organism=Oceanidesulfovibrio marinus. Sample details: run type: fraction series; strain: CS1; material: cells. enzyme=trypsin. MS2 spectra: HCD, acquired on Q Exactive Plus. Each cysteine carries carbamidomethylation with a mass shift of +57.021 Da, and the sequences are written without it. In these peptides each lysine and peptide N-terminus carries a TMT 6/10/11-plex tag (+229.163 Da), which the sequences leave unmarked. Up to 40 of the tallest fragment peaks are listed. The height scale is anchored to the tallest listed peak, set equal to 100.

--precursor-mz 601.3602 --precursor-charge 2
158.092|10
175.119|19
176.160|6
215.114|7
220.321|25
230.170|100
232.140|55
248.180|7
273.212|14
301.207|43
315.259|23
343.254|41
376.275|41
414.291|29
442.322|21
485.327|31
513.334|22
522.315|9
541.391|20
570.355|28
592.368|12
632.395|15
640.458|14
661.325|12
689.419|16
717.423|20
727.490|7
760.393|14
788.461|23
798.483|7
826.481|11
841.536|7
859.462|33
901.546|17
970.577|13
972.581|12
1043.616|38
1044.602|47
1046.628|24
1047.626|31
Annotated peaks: y1 +R (175.12), y2 +G (232.14), y6 (661.33), y7 +V (760.39), y8 +V (859.46), b1 +I (343.25), b2 +V (442.32), b3 +V (541.39), b4 +V (640.46), b5 +S (727.49), b6 +N (841.54), b7 +E (970.58), y1-NH3 (158.09), y2-NH3 (215.11), a1 (315.26), tag ion (230.17)
Peptide call: IVVVSNEGR
How sure: 0.99
Calculated mass: 1200.7029 Da
Error: +2.4 ppm
Matched intensity: 43%
Backbone bonds with an ion: 8 of 8
Protein: HAD family phosphatase (DQK91_13320, A0A6P1ZF41)
Residues: 116-124
Organism: Oceanidesulfovibrio marinus
Order taken from the database: none